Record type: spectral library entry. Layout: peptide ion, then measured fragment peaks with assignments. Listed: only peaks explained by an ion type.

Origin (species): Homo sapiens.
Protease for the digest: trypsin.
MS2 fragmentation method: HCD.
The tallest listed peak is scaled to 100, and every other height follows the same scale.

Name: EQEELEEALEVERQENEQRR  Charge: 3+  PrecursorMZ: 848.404
102.055;1.33[a1+] 175.119;8.56[y1+] 230.143;3.36[y3++] 240.098;12.83[b2-H2O+] 241.081;2.72[b2-NH3+]
258.108;5.58[b2+] 259.093;2.38[EE internal] 351.684;3.69[y5++] 369.140;5.43[b3-H2O+] 387.150;1.29[b3+]
498.185;4.08[b4-H2O+] 558.286;4.30[y8++] 672.344;3.80[y10++] 719.690;2.93[y17+++] 728.354;2.25[y11-NH3++]
762.702;3.14[y18+++] 793.402;3.25[y12++] 820.414;2.69[y13-NH3++] 828.912;5.04[y13++] 829.421;6.95[y13++ 13C]
831.400;2.89[y6+] 842.403;100.00[precursor-H2O+++] 884.932;2.79[y14-NH3++] 893.452;8.03[y14++] 949.455;5.74[y15-NH3++]
957.971;10.07[y15++] 1005.998;4.19[y16-NH3++] 1014.510;9.27[y16++] 1079.028;7.97[y17++] 1134.554;2.64[y18-H2O++]
1135.044;5.09[y18-NH3++] 1143.559;12.13[y18++]
Match confidence: very high